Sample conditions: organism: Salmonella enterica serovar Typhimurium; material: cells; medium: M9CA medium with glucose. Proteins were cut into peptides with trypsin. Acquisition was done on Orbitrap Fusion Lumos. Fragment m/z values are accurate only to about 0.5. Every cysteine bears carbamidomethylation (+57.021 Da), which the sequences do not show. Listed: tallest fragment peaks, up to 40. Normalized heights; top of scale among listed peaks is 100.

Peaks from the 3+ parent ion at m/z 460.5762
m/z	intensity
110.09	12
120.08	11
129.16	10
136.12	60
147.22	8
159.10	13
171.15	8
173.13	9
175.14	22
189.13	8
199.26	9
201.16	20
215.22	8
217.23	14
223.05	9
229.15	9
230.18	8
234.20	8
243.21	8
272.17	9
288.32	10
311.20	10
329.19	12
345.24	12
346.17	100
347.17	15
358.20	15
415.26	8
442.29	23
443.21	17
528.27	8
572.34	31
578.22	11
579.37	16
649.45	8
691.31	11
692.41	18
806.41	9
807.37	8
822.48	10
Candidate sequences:
1. TDELVSYLIGNR	99%
Modified residues: none
Calculated mass: 1378.7092 Da
Share of listed intensity explained: 47%
Bond coverage: 4 of 11
Observed mass: 1378.707 Da
Residues whose order the peaks leave open: T1-D2, E3-V5, S6-Y7, L8-N11
Peak annotations: [(175.14, "y1+"), (572.34, "y5+"), (822.48, "y7+"), (217.23, "b2+"), (272.17, "y2-NH3+"), (329.19, "y3-NH3+"), (442.29, "y4-NH3+"), (189.13, "a2+"), (346.17, "y3+ or b3+"), (136.12, "immonium Y")]